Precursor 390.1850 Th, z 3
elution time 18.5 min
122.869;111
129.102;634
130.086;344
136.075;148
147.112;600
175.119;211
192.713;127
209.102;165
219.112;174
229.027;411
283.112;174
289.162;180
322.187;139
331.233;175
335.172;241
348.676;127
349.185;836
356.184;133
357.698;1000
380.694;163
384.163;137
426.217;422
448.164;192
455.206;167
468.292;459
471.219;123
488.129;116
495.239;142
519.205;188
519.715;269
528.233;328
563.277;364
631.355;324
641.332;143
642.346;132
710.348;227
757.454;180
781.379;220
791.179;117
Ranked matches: {"LNC[+57.0215]AFHHNR": 0.99}
PTMs: carbamidomethylation on C3
Precursor mass error: -2.1 ppm
Explained intensity: 23%
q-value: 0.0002
Marked peaks: y_1 (175.119); y_2 (289.162); y_3 (426.217); y_7++ (471.219); y_8-NH3++ (519.715); y_8++ (528.233); y_4 (563.277); y_5 (710.348); y_6 (781.379)

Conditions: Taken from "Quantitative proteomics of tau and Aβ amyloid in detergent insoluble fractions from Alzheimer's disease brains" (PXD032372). The specimen is from Homo sapiens. Experimental condition: material: frontal cortex; clinical group: Alzheimer's disease. Proteins were cut into peptides with trypsin. Instrument: Orbitrap Eclipse, HCD.